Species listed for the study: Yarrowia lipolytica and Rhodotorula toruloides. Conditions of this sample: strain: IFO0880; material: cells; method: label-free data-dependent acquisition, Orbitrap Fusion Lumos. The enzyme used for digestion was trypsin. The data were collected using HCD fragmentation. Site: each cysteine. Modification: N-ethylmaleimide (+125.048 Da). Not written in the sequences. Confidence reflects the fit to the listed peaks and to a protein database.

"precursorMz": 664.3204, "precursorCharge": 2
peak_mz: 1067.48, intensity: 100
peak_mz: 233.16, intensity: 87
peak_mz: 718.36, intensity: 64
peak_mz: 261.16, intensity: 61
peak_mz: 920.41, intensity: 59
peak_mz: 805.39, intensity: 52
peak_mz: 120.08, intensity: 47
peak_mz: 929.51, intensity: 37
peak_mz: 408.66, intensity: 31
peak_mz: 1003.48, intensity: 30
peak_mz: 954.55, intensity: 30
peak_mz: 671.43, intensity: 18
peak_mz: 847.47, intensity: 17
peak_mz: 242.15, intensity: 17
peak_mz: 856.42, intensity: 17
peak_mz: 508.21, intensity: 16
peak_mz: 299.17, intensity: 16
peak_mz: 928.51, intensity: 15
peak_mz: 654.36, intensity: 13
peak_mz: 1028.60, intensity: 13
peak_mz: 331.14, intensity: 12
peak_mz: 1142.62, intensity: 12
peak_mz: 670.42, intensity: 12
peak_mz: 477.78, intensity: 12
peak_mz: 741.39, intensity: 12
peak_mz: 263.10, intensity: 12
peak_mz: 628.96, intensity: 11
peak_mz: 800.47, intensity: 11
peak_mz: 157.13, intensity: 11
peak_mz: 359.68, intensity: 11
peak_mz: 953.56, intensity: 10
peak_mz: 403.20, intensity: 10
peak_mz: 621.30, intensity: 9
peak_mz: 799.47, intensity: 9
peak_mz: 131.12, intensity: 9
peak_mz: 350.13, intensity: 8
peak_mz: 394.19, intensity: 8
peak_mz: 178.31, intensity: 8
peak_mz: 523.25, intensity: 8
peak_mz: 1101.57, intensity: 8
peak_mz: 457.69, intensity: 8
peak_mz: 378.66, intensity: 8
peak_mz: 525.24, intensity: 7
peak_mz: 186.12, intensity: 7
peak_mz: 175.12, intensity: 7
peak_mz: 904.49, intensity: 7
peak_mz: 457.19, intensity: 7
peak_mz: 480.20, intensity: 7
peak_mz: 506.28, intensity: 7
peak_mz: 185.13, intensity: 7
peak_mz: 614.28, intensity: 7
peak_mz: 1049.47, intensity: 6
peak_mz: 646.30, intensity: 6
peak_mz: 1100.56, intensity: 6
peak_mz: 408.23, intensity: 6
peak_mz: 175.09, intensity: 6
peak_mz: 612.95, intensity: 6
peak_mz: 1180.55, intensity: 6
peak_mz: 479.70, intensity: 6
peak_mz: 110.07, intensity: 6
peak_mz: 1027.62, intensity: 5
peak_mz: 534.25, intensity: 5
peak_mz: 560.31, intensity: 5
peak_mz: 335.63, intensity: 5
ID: FLFDSPDAM[Oxidation]IR, confident, 99%
Mods: oxidation on M9; Molecular formula: C60H90N14O18S; Mass error: -1.2 ppm; Matched intensity: 59%; Order not shown by the fragments: F1-L2, A8-I10
Explained peaks: immonium F = 120.08; y1 = 175.12; a2 = 233.16; b2 = 261.16; int(FD) = 263.10; int(FDS) = 350.13; y6^2 = 359.68; y7-H2O^2 = 394.19; y7^2 = 403.20; b3 = 408.23; y4 = 506.28; b4 = 523.25; y9-H2O^2 = 525.24; y9^2 = 534.25; y5 = 621.30; y6-CH4SO = 654.36; y6 = 718.36; y7-CH4SO = 741.39; y7 = 805.39; y8-CH4SO = 856.42; y8 = 920.41; y9-CH4SO = 1003.48; y9-H2O = 1049.47; y9 = 1067.48